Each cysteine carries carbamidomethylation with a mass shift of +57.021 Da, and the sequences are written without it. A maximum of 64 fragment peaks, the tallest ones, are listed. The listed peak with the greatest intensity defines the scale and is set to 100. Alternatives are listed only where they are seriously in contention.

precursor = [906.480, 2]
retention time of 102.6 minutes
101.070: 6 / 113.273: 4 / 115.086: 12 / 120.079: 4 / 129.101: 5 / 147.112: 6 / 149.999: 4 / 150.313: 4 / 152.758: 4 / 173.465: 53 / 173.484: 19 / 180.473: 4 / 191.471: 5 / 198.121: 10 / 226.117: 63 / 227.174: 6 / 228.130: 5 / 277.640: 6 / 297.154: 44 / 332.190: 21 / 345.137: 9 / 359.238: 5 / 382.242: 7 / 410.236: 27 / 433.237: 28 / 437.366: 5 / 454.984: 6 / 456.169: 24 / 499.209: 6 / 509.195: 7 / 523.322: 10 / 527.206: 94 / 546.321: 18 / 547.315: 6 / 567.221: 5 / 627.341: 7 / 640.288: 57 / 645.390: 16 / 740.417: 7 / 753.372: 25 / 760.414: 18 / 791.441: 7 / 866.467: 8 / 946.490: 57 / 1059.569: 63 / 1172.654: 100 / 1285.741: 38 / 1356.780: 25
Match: DDPQAIIIWDVLTGQK
How sure: confident
PTMs: none
Elemental formula: C82H130N20O26
Calculated mass: 1810.9465 Da
Cleavages seen: 12 of 15
Protein: Eukaryotic translation initiation factor 3 subunit B (EIF3B, A0A498M6G7)
Taxon: Labeo rohita
Neutral mass: 1810.945 Da
Order taken from the database: P3-Q4, G14-Q15
Matched peaks: {"y_1": 147.112, "y_3": 332.190, "y_4": 433.237, "y_5": 546.321, "y_6": 645.390, "y_7": 760.414, "y_8": 946.490, "y_9": 1059.569, "y_10": 1172.654, "y_11": 1285.741, "y_12": 1356.780, "y_14^2+": 791.441, "b_4": 456.169, "b_5": 527.206, "b_6": 640.288, "b_7": 753.372, "y_1-H2O": 129.101, "b_5-H2O": 509.195, "a_5": 499.209, "internal PQ-CO": 198.121, "internal PQ": 226.117, "internal II": 227.174, "internal PQA": 297.154, "internal PQAI": 410.236, "internal PQAII": 523.322, "imm. Q": 101.070}

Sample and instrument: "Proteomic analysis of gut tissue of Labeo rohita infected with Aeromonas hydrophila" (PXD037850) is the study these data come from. The biological material was derived from Labeo rohita. Digestion: trypsin. The fragmentation method was HCD, and the measurements were made on Orbitrap Fusion.